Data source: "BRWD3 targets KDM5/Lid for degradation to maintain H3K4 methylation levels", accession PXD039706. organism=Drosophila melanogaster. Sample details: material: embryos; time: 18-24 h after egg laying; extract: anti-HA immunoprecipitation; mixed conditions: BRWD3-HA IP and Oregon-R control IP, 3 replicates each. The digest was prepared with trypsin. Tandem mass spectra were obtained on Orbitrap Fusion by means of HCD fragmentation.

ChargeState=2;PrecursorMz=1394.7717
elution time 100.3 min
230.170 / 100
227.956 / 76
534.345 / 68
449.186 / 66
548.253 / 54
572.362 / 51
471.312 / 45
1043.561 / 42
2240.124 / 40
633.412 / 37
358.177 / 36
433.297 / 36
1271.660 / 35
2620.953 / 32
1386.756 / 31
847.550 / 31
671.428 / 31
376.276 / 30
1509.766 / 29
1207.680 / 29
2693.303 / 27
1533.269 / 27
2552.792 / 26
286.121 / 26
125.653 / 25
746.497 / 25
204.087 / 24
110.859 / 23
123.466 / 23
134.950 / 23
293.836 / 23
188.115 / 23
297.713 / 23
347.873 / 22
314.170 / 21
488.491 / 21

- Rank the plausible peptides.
  [+229.1629]-IQTVENELDQTQEALTLVTGK[+229.1629] (very high)

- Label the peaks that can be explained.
  whole tag = 230.17 | internal EAL = 314.17 | y1 = 376.28 | y2 = 433.30 | b2 = 471.31 | y3 = 534.35 | b3 = 572.36 | y4 = 633.41 | b4 = 671.43 | y5 = 746.50 | y6 = 847.55 | b7 = 1043.56 | b9 = 1271.66

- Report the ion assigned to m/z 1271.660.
  m/z 1271.660: b9, the first 9 residues (IQTVENELD), charge 1+.

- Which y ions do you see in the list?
  y1, y2, y3, y4, y5 and y6.